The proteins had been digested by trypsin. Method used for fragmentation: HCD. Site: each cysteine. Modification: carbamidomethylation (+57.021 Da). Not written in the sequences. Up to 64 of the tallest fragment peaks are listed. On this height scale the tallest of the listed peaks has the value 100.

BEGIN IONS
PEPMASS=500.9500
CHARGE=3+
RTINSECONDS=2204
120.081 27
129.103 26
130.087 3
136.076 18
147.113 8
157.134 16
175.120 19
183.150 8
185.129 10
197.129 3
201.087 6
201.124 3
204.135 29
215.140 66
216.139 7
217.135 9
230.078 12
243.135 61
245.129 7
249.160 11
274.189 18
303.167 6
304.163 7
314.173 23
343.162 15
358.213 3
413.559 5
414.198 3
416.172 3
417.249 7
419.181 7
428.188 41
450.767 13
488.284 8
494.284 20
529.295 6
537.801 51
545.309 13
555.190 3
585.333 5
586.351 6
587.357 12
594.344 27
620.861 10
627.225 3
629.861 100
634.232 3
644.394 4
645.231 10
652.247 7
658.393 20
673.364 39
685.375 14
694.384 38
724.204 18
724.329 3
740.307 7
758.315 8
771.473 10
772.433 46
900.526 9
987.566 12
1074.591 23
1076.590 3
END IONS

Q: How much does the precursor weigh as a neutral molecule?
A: The m/z less the proton mass (1.00728), all multiplied by 3, is 1499.828 Da.

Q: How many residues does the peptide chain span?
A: It has 13 residues.

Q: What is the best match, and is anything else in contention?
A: IEALSSKVQQLER (0.99)

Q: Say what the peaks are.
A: 157.134 = int. AL-CO; 175.120 = y1; 185.129 = int. AL; 201.087 = int. EA; 201.124 = int. LS; 215.140 = a2; 243.135 = b2; 303.167 = int. SSK; 304.163 = y2; 314.173 = b3; 417.249 = y3; 450.767 = y7²⁺; 494.284 = y8²⁺; 537.801 = y9²⁺; 545.309 = y4; 585.333 = y10-H2O²⁺; 594.344 = y10²⁺; 620.861 = y11-H2O²⁺; 629.861 = y11²⁺; 673.364 = y5; 685.375 = y12-H2O²⁺; 694.384 = y12²⁺; 772.433 = y6; 900.526 = y7; 987.566 = y8; 1074.591 = y9